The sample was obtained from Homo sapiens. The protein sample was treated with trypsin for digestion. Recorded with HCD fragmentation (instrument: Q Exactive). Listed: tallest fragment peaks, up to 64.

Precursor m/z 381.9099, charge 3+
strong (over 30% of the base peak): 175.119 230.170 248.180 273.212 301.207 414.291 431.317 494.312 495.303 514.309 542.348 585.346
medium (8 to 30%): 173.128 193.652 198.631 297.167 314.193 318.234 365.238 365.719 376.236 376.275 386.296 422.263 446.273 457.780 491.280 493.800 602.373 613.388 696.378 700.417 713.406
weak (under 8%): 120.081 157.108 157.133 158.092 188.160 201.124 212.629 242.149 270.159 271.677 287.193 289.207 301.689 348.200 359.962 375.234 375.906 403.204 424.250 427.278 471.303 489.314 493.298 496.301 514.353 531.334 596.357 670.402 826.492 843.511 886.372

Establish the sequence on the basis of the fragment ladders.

The neutral mass calculated from the precursor m/z 381.9099 and charge 3+ is 1142.708 Da.

y series, reading in from the C-terminus, initial value water plus a proton (19.018):
y1 175.119: +156.101 = R
y(n) 531.334: +356.215 = residues left unassigned
y(n) 602.373: +71.039 = A
y(n) 843.511: +241.138 = a mass that would fit L/I + Q
Subtract the last y ion from the whole peptide (MH+): 300.20 = A with the terminal +229.16

The b-ion series, read from the N-terminus, with a start of 1.007 (one proton):
b1 301.207: +300.200 = A with the terminal +229.16
b2 414.291: +113.084 = L/I
b3 542.348: +128.057 = Q
b4 613.388: +71.040 = A
b5 700.417: +87.029 = S
Taking water and the last b ion from MH+ leaves 425.29 = residues left unassigned

b 700.417 plus y 175.119 differs from the neutral mass plus two protons by 269.19 = a mass that would fit L/I + R

The steps fix (tmt)-ALQAS[269.19 Da]R, where a mass stands for residues that they leave open. Read L as L or I.

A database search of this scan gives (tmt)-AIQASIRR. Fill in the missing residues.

IR weighs 269.185, for the gap of 269.19.
Peptide mass: 1142.709 Da (calculated).

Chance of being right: 99%
Annotated peaks: y1-H2O at 157.108; y1-NH3 at 158.092; int. SI-CO at 173.128; y1 at 175.119; int. SI at 201.124; cleaved tag at 230.170; int. IQ at 242.149; a1 at 273.212; b1 at 301.207; y5^2+ at 301.689; y2-NH3 at 314.193; y6^2+ at 365.719; parent-H2O^3+ at 375.906; parent-NH3^3+ at 376.236; a2 at 386.296; b2 at 414.291; y7^2+ at 422.263; y3-NH3 at 427.278; y4-NH3 at 514.309; a3 at 514.353; y4 at 531.334; b3 at 542.348; y5-NH3 at 585.346; b4-NH3 at 596.357; y5 at 602.373; b4 at 613.388; b5 at 700.417; y6-NH3 at 713.406; y7-NH3 at 826.492; y7 at 843.511